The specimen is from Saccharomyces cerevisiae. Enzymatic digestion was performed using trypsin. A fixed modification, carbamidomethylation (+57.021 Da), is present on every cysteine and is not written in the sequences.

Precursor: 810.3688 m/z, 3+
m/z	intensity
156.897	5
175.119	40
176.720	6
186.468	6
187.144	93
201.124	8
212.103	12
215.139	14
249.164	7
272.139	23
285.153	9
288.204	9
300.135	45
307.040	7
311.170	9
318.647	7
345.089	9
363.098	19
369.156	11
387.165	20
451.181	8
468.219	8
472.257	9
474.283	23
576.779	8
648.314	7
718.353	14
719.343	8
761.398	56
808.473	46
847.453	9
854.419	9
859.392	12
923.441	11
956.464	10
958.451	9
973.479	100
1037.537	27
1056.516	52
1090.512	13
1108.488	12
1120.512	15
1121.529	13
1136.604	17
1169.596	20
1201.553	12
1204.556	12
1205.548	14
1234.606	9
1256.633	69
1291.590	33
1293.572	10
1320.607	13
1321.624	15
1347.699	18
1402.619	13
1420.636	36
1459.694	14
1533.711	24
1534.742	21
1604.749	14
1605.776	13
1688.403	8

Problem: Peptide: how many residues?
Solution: Number of residues: 20.

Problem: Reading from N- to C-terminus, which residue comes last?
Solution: Arginine, R.

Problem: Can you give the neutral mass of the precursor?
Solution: Evaluating 3 × (m/z − 1.00728) gives 2428.085 Da.

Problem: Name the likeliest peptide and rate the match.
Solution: TLCSDFTALESNDEKEDWLR, 99%

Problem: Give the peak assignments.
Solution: {"175.119": "y_1 +R", "288.204": "y_2 +L", "474.283": "y_3 +W", "718.353": "y_5 +ED", "1090.512": "y_8 +DEK", "1204.556": "y_9 +N", "1291.590": "y_10 +S", "1420.636": "y_11 +E", "1533.711": "y_12 +L", "1604.749": "y_13 +A", "215.139": "b_2 +TL", "958.451": "y_7-NH3", "1402.619": "y_11-H2O", "1120.512": "b_10-H2O", "187.144": "a_2", "363.098": "internal-CSD", "451.181": "internal-SDFT"}
Looks chimeric with: ATTPNVNDPIYFLR (2+), giving y_6 808.473, y_8 1037.537, y_9 1136.604, y_11 1347.699